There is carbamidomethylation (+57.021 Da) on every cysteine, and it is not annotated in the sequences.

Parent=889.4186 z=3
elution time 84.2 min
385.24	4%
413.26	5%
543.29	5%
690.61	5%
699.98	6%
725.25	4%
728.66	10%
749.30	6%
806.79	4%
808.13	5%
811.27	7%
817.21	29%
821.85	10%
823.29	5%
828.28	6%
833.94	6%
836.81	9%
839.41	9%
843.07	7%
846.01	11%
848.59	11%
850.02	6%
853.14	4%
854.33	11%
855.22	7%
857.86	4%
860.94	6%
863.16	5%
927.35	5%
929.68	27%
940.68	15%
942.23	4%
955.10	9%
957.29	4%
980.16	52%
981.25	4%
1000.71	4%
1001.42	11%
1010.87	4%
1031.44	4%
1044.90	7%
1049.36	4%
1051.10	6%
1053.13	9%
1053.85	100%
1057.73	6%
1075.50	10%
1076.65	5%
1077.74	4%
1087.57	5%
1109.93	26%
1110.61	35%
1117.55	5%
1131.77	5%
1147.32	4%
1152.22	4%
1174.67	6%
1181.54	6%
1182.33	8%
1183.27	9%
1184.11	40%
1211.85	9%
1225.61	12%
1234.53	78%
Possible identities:
1) AQTFLFTSESVGEGHPDKICDQIS | 0.90
Modified residues: only the fixed ones | Formula: C115H176N30O41S | Monoisotopic mass: 2665.2330 Da | Mass error: +0.4 ppm | Matched intensity: 43% | Bonds covered: 8 of 23 | Protein: S-adenosylmethionine synthase (sam1, O60198) | Protein positions: 2-25 | Organism: Schizosaccharomyces pombe
What each peak is:
385.24	4% "n/a"
413.26	5% "n/a"
543.29	5% "b5-H2O"
690.61	5% "n/a"
699.98	6% "n/a"
725.25	4% "n/a"
728.66	10% "y13^2"
749.30	6% "n/a"
806.79	4% "n/a"
808.13	5% "n/a"
811.27	7% "n/a"
817.21	29% "n/a"
821.85	10% "y15^2"
823.29	5% "n/a"
828.28	6% "n/a"
833.94	6% "n/a"
836.81	9% "n/a"
839.41	9% "n/a"
843.07	7% "n/a"
846.01	11% "n/a"
848.59	11% "n/a"
850.02	6% "n/a"
853.14	4% "n/a"
854.33	11% "n/a"
855.22	7% "n/a"
857.86	4% "n/a"
860.94	6% "n/a"
863.16	5% "n/a"
927.35	5% "n/a"
929.68	27% "y17^2"
940.68	15% "n/a"
942.23	4% "n/a"
955.10	9% "n/a"
957.29	4% "n/a"
980.16	52% "y18^2"
981.25	4% "n/a"
1000.71	4% "n/a"
1001.42	11% "n/a"
1010.87	4% "n/a"
1031.44	4% "n/a"
1044.90	7% "n/a"
1049.36	4% "n/a"
1051.10	6% "n/a"
1053.13	9% "n/a"
1053.85	100% "y19^2"
1057.73	6% "n/a"
1075.50	10% "y9"
1076.65	5% "y9+i"
1077.74	4% "n/a"
1087.57	5% "n/a"
1109.93	26% "y20^2"
1110.61	35% "n/a"
1117.55	5% "n/a"
1131.77	5% "n/a"
1147.32	4% "n/a"
1152.22	4% "n/a"
1174.67	6% "n/a"
1181.54	6% "n/a"
1182.33	8% "n/a"
1183.27	9% "n/a"
1184.11	40% "n/a"
1211.85	9% "n/a"
1225.61	12% "n/a"
1234.53	78% "y22^2"

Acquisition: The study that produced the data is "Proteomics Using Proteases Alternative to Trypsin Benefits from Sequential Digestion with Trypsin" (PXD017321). The sample comes from Schizosaccharomyces pombe OY26. Conditions of this sample: strain: oy26; material: whole cell lysate; extract: in-gel digest with AspN. The proteins were cleaved with Asp-N. Setup: LTQ Orbitrap Elite, CID. Fragment masses are of low resolution, good to about 0.5 m/z.